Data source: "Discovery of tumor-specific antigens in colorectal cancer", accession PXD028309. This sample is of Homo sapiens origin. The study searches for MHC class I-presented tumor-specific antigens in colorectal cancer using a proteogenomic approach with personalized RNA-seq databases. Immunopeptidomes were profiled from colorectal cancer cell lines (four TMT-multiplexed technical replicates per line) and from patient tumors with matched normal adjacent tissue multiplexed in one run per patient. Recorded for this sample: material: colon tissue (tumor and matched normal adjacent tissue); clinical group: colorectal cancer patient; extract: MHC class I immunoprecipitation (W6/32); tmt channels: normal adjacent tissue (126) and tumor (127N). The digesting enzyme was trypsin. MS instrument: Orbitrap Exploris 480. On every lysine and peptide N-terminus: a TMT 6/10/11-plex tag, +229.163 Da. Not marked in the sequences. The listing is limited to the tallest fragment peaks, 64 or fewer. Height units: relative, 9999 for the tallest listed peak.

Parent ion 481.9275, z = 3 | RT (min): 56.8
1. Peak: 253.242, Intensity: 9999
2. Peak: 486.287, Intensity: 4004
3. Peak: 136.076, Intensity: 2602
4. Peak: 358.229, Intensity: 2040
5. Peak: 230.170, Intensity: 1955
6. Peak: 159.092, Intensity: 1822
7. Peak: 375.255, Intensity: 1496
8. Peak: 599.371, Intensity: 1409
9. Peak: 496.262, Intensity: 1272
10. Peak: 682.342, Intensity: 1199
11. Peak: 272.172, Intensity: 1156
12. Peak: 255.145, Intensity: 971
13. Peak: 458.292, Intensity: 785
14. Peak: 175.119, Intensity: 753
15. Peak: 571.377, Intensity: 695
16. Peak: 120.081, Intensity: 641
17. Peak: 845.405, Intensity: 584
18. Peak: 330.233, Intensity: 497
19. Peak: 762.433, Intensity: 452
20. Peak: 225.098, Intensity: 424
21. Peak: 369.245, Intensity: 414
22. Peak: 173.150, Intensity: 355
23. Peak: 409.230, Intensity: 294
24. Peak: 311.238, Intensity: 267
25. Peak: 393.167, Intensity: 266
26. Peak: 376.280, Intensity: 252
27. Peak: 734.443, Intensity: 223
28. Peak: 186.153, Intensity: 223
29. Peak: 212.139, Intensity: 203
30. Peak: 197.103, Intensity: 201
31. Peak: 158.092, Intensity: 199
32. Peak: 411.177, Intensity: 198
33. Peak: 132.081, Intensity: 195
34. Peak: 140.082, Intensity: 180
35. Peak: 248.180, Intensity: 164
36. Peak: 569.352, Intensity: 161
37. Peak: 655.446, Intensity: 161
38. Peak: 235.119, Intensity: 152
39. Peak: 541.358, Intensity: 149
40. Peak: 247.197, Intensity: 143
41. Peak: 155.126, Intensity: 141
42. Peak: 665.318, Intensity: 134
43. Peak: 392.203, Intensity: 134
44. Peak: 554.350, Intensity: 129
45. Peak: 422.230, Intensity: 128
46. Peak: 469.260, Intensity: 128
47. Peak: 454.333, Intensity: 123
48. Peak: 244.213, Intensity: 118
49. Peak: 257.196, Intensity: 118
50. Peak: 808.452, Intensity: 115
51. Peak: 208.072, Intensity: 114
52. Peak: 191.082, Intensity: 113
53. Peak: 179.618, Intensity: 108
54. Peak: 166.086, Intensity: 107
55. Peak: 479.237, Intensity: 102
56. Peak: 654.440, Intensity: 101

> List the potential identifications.
  QQLYWSHPR	secure, 99%

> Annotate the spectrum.
175.119	y1+
272.172	y2+
409.230	y3+
496.262	y4+
682.342	y5+
845.405	y6+
358.229	b1+
486.287	b2+
599.371	b3+
762.433	b4+
158.092	y1-NH3+
255.145	y2-NH3+
392.203	y3-NH3+
479.237	y4-NH3+
665.318	y5-NH3+
469.260	b2-NH3+
330.233	a1+
458.292	a2+
571.377	a3+
734.443	a4+
197.103	internal SH-CO
225.098	internal SH
235.119	internal HP
393.167	internal WSH-H2O
411.177	internal WSH
136.076	immonium Y
159.092	immonium W
230.170	cleaved tag

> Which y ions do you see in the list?
y1, y2, y3, y4, y5 and y6.